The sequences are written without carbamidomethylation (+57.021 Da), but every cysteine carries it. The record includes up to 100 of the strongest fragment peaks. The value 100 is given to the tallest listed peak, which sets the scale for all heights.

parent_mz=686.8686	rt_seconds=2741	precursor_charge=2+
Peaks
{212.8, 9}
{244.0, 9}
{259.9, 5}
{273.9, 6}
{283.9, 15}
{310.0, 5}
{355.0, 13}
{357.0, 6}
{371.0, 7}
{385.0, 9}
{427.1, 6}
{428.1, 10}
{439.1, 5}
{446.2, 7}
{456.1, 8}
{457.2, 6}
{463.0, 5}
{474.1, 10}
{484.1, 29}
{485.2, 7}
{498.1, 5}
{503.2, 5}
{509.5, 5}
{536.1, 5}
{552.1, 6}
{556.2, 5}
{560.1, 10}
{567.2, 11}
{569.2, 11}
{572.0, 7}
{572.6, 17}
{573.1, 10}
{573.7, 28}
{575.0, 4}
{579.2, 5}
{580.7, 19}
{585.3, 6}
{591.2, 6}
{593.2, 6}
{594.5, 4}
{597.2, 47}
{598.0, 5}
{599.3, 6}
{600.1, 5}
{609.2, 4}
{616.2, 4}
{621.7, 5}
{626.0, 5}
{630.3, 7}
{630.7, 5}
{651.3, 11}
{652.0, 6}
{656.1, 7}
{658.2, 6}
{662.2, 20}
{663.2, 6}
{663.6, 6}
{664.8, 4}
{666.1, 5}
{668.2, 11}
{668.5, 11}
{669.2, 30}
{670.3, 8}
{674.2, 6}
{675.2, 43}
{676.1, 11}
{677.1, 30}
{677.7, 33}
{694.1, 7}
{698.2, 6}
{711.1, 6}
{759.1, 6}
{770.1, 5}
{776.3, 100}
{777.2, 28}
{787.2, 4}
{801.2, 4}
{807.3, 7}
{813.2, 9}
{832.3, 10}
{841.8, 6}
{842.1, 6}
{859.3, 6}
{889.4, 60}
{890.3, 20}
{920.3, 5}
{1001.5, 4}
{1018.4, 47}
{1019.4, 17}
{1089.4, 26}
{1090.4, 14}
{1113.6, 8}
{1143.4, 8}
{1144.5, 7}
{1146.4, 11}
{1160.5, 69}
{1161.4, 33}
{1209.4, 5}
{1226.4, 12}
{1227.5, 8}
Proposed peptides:
1. IVAAEITDNGEIK (prob. 99%)
PTMs: none
Formula: C59H101N15O22
Mass error: -1.4 ppm
Explained intensity: 59%
Bonds covered: 10 of 12
Observed mass: 1371.723 Da
Order taken from the database: I1-V2, G10-E11
Ions assigned: 446.2 -> y4 | 560.1 -> y5 +N | 675.2 -> y6 +D | 776.3 -> y7 +T | 889.4 -> y8 +I | 1018.4 -> y9 +E | 1089.4 -> y10 +A | 1160.5 -> y11 +A | 580.7 -> y11(2+) | 283.9 -> b3 +IVA | 355.0 -> b4 +A | 484.1 -> b5 +E | 597.2 -> b6 +I | 698.2 -> b7 +T | 813.2 -> b8 +D | 1113.6 -> b11 +NGE | 1226.4 -> b12 +I | 371.0 -> y3-H2O | 428.1 -> y4-H2O | 658.2 -> y6-NH3 | 1143.4 -> y11-NH3 | 579.2 -> b6-H2O | 1209.4 -> b12-NH3 | 456.1 -> a5 | 677.7 -> precursor-H2O(2+) | 485.2 -> b5+i | 598.0 -> b6+i | 676.1 -> y6+i | 777.2 -> y7+i | 890.3 -> y8+i | 1019.4 -> y9+i | 1090.4 -> y10+i | 1144.5 -> y11-NH3+i | 1161.4 -> y11+i | 1227.5 -> b12+i

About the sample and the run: The sample was taken from Rhizobium cf. leguminosarum. Sample details: material: whole cell lysate; treatment: sulfoquinovose. Peptides were produced with trypsin as the protease. Fragmentation: CID; instrument: LTQ Orbitrap Elite. Fragment m/z values are accurate only to about 0.5.